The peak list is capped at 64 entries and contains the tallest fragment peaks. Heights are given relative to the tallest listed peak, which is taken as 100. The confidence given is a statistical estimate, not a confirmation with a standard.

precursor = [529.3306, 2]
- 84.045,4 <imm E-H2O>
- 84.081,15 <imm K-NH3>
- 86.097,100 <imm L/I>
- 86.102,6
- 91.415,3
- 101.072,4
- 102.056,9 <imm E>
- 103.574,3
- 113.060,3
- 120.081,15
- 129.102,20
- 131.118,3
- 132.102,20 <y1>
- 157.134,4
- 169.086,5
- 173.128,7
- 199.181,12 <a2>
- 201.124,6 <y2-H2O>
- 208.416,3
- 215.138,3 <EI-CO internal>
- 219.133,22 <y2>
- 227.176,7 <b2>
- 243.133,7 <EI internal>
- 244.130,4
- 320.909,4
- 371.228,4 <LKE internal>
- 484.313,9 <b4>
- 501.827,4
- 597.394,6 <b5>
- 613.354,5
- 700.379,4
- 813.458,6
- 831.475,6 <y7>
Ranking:
1. ILKEILESL 99%
Modifications: none
Chemical formula: C49H88N10O15
Bond coverage: 5 of 8
Protein match: Aspartyl/glutamyl-tRNA(Asn/Gln) amidotransferase subunit B (gatB, B0MG88)

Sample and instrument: The study's record names Anaerostipes caccae and Pseudoramibacter alactolyticus. Recorded for this sample: material: cells; time: mid-exponential phase. Proteins were cut into peptides with trypsin. Spectra were acquired by HCD fragmentation; the instrument was Q Exactive.